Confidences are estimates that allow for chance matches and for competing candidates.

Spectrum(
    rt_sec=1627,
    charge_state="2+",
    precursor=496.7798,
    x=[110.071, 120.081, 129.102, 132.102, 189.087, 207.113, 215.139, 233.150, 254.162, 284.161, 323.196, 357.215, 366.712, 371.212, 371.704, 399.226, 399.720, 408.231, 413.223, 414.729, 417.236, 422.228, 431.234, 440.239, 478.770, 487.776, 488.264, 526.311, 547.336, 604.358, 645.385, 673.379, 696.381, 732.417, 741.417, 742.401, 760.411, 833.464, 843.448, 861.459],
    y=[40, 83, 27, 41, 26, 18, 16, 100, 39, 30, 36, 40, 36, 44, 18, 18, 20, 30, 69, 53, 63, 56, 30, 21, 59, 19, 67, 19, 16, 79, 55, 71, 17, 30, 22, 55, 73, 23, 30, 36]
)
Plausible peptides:
* RPKGSFSTL	firm
Modifications: none
Chemical formula: C44H73N13O13
Backbone bonds with an ion: 5 of 8
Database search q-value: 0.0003
Protein: T cell receptor beta variable 7-9 (TRBV7-9, P04435)
Protein positions: 88-96
Measured neutral mass: 991.545 Da
Order not fixed by the main ion series: R1-P2, K3-S5
Ions assigned: 120.08 (imm F) | 132.10 (y1) | 189.09 (internal ST) | 215.14 (y2-H2O) | 233.15 (y2) | 254.16 (b2) | 371.70 (b7-H2O++) | 422.23 (b8-H2O++) | 431.23 (b8++) | 487.78 (prec-H2O++) | 488.26 (prec-NH3++) | 526.31 (b5) | 645.39 (a6) | 673.38 (b6) | 732.42 (a7) | 742.40 (b7-H2O) | 760.41 (b7) | 833.46 (a8) | 843.45 (b8-H2O) | 861.46 (b8)

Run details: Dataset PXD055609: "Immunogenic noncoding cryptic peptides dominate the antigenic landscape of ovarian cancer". The sample originates from Homo sapiens. Recorded for this sample: clinical group: metastatic ovarian cancer; extract: HLA class I immunopeptidome. The samples were not digested with a protease. Spectra were recorded on Orbitrap Eclipse using HCD fragmentation.